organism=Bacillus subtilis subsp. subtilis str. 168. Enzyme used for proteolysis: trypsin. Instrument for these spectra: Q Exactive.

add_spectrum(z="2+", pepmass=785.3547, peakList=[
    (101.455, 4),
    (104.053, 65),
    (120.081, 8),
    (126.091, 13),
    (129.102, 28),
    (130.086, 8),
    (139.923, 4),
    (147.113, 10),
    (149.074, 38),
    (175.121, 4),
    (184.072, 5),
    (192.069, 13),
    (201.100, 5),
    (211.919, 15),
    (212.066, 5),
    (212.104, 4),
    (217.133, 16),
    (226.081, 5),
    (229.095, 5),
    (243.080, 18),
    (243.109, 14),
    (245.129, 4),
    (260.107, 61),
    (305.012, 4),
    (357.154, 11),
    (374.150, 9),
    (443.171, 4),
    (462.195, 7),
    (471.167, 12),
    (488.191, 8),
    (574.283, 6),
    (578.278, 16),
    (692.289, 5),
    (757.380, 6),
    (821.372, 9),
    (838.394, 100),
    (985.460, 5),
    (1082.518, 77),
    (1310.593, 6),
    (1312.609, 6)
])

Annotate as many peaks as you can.
- 147.113: y1 +K
- 578.278: y5
- 838.394: y7 +PY
- 985.460: y8 +F
- 1082.518: y9 +P
- 1310.593: y11 +NN
- 260.107: b2 +MQ
- 374.150: b3 +N
- 488.191: b4 +N
- 129.102: y1-H2O
- 130.086: y1-NH3
- 821.372: y7-NH3
- 243.080: b2-NH3
- 471.167: b4-NH3
- 201.100: internal NN-CO
- 212.104: internal NP
- 217.133: internal PF-CO
- 229.095: internal NN
- 243.109: internal QN
- 245.129: internal PF
- 357.154: internal QNN
- 462.195: internal PYSN
- 692.289: internal PYSNTE
- 104.053: Imm-M
- 120.081: Imm-F

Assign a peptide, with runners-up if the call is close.
MQNNPFPYSNTEK
Certainty: 99%
Could also be: none

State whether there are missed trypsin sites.
Zero missed sites.

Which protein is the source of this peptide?
Uncharacterized protein YtqA (ytqA, O35008), residues 2 to 14.

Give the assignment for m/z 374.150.
m/z 374.150 represents b3, namely the first 3 residues (MQN), charge 1+.